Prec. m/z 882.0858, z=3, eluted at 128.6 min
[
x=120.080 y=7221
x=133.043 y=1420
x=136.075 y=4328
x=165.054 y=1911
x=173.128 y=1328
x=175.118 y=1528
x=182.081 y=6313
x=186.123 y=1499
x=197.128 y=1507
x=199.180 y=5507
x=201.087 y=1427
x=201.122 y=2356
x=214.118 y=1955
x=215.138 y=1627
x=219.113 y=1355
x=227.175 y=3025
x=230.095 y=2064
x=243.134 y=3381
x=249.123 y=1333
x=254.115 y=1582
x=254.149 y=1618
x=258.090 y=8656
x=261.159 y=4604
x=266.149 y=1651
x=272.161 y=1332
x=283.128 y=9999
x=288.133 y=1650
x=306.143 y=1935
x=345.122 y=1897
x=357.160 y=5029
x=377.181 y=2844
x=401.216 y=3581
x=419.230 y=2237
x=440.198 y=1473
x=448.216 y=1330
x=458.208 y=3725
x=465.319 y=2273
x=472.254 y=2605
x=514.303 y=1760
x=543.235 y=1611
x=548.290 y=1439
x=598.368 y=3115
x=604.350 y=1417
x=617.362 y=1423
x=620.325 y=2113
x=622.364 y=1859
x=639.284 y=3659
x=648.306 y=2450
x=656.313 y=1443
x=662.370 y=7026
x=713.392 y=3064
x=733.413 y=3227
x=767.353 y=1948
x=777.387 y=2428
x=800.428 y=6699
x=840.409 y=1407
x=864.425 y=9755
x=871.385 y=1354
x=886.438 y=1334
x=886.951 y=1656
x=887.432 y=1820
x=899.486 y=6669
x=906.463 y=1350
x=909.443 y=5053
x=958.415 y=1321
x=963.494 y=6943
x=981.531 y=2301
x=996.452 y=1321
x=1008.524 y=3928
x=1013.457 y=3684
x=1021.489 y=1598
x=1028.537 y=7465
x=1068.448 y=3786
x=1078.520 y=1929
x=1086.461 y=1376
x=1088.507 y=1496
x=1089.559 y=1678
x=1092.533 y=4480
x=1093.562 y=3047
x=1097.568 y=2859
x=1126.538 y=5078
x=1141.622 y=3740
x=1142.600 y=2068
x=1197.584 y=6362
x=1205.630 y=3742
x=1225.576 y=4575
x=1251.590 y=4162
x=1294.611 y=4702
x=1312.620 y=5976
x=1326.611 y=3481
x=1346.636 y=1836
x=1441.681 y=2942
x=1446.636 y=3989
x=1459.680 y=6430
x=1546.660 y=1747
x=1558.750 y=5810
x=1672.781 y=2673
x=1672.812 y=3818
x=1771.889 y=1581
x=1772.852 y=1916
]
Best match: LIEDAINHDGFSFVNVFSPC(+57.02)VTY (confidence 0.99)
Chemical formula: C121H174N28O37S; Explained intensity: 33%; Bond coverage: 13 of 22; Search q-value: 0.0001; Observed mass: 2643.236 Da; Cleavage: one end was not made by the enzyme
Assigned peaks:
- 120.080: immonium F
- 133.043: immonium C(cam)
- 136.075: immonium Y
- 182.081: y1
- 199.180: a2
- 227.175: b2
- 283.128: y2
- 345.122: int. SPC(+57.02)
- 357.160: int. PC(+57.02)V
- 448.216: int. SFVN
- 458.208: int. PC(+57.02)VT
- 639.284: y5
- 648.306: b12-NH3 2+
- 886.438: b16 2+
- 906.463: b8
- 1021.489: b9
- 1078.520: b10
- 1197.584: a11
- 1225.576: b11
- 1294.611: b12-H2O
- 1312.620: b12
- 1441.681: b13-H2O
- 1459.680: b13
- 1558.750: b14
- 1672.812: b15
- 1771.889: b16

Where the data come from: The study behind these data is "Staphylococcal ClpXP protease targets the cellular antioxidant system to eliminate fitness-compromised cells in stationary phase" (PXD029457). Species sampled: Staphylococcus aureus. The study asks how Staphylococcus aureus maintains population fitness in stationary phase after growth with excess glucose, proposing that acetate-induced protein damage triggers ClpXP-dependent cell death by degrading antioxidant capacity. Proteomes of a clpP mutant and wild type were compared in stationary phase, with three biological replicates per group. Digestion enzyme: trypsin. Acquired on Orbitrap Fusion Lumos.